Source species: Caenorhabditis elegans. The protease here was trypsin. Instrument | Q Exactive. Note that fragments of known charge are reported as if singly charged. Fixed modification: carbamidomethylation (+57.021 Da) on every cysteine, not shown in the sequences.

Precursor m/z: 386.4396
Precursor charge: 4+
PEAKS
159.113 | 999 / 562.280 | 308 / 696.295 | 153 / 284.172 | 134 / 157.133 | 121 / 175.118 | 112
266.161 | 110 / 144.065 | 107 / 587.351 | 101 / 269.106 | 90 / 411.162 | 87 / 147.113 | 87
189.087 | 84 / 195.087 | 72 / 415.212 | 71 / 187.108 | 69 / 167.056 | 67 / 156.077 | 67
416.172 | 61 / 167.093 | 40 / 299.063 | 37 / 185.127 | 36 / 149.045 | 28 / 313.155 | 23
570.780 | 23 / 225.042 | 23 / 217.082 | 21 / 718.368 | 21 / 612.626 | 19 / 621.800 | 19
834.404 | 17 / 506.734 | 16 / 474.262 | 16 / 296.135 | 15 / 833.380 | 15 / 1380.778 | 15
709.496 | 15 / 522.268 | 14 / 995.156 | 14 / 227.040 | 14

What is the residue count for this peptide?
Peptide length = 14 residues.

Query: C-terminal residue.
Lysine [K].

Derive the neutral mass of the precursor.
1541.729 Da, calculated as (m/z − 1.00728) × 4.

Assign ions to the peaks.
147.113 [y1 +K], 284.172 [y2 +H], 415.212 [y3 +M], 562.280 [y4 +F], 718.368 [y6 +GV], 570.780 [y10^2+], 187.108 [b2 +SV], 266.161 [y2-H2O], 159.113 [a2], 167.093 [internal GH-CO], 189.087 [internal DT-CO], 195.087 [internal GH], 217.082 [internal DT], 269.106 [internal MH], 296.135 [internal TGH], 411.162 [internal DTGH], 416.172 [internal FMH]

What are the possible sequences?
SVDTGHLDGVFMHK
Estimated confidence: very high
Alternatives: n/a